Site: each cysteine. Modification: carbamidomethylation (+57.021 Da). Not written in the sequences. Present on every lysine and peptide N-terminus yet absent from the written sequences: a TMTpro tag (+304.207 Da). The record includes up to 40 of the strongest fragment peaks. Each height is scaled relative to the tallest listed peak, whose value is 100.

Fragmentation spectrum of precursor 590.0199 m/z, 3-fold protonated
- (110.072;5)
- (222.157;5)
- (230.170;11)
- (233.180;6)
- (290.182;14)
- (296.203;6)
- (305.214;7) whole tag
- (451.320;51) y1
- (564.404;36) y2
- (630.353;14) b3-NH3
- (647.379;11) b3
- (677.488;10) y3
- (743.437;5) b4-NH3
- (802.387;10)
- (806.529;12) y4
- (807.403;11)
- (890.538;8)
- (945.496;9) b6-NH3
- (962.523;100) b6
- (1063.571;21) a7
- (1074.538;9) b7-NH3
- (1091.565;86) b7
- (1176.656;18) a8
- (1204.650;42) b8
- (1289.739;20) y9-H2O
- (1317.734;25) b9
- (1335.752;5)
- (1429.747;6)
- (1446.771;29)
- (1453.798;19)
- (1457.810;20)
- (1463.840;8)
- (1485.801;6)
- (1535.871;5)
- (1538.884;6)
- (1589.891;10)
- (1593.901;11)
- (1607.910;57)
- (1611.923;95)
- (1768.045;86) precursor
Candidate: RGELSDELLK - 99%
PTMs: only the fixed ones; Elemental formula: C65[13C]14H136N16[15N]4O24; Calculated monoisotopic mass: 1767.0387 Da; Error: -0.5 ppm; Share of listed intensity explained: 61%; Backbone bonds with an ion: 5 of 9; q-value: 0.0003; Taxon: Python bivittatus; Observed mass: 1767.038 Da; Order not fixed by the main ion series: R1-E3, L4-D6

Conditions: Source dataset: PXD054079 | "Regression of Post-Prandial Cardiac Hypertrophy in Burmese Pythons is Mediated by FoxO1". Sampled organism(s): Python bivittatus. The protease here was trypsin. Spectra from Q Exactive HF-X. Peaks come from MaxQuant's processed lists, in which most multiply charged fragments are given as 1+.